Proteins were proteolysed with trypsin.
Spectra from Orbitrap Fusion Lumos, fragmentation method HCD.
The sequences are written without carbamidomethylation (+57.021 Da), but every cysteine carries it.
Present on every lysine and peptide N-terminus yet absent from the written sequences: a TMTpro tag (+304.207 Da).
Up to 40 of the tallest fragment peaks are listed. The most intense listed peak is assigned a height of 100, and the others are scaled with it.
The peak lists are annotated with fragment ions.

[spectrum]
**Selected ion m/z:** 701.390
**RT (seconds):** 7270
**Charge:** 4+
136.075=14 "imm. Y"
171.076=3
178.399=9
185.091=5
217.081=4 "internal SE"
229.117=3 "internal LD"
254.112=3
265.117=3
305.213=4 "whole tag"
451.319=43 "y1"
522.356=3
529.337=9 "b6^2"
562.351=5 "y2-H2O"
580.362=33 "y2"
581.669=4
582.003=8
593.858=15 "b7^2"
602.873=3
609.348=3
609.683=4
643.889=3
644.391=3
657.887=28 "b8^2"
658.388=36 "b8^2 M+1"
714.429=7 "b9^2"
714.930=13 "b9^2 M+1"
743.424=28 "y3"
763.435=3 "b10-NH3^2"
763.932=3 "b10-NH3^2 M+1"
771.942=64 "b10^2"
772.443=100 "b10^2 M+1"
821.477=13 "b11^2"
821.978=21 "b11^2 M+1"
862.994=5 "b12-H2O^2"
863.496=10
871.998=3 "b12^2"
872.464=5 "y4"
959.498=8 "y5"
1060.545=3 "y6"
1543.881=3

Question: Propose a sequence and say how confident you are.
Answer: {"RIQEIIEQLDVTTSEYEK": "confident"}

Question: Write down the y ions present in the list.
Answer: y1, y2, y3, y4, y5 and y6.